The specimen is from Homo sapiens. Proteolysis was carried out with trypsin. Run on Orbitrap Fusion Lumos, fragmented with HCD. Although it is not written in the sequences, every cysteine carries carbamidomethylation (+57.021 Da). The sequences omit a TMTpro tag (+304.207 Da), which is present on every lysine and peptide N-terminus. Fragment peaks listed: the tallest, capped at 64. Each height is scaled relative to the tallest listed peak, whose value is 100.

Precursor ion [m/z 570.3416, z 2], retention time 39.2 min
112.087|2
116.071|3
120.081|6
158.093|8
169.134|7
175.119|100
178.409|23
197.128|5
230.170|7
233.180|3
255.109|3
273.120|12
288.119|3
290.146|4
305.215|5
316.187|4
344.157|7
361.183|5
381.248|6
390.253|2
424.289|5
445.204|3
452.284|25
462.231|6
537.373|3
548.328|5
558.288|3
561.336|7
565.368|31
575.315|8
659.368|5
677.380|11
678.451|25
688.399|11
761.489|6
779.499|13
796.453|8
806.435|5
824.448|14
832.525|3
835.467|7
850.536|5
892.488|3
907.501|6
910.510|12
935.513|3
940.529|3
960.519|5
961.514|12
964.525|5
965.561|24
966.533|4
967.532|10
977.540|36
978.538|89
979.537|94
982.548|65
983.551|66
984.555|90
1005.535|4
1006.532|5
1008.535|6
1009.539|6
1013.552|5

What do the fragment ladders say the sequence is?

A neutral mass of 1138.669 Da follows from the precursor at m/z 570.3416 with charge 2+.

y series | from C-terminus | start H2O + H+ (19.018):
y1 175.119: +156.101 = R
y2 290.146: +115.027 = D
y3 361.183: +71.037 = A
y4 462.231: +101.048 = T
y5 575.315: +113.084 = L/I
y6 688.399: +113.084 = L/I
From the last y ion up to MH+: 451.28 = F with the terminal +304.21

b series, read from the N-terminus, beginning at a proton (1.007):
b1 452.284: +451.277 = F with the terminal +304.21
b2 565.368: +113.084 = L/I
b3 678.451: +113.083 = L/I
b4 779.499: +101.048 = T
b5 850.536: +71.037 = A
b6 965.561: +115.025 = D
Beyond the last b ion, up to the whole peptide (MH+, less water): 156.10 = R

The matching sequence is FILTADR, which has a calculated mass of 1138.667 Da. Note that the steps do not separate L from I.

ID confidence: 0.99
Fragment ions: 112.087 immonium R-NH3, 120.081 immonium F, 158.093 y1-NH3, 175.119 y1, 273.120 y2-NH3, 288.119 TAD internal, 290.146 y2, 305.215 whole tag, 344.157 y3-NH3, 361.183 y3, 424.289 a1, 445.204 y4-NH3, 452.284 b1, 462.231 y4, 537.373 a2, 558.288 y5-NH3, 561.336 precursor-H2O++, 565.368 b2, 575.315 y5, 678.451 b3, 688.399 y6, 761.489 b4-H2O, 779.499 b4, 832.525 b5-H2O, 850.536 b5, 965.561 b6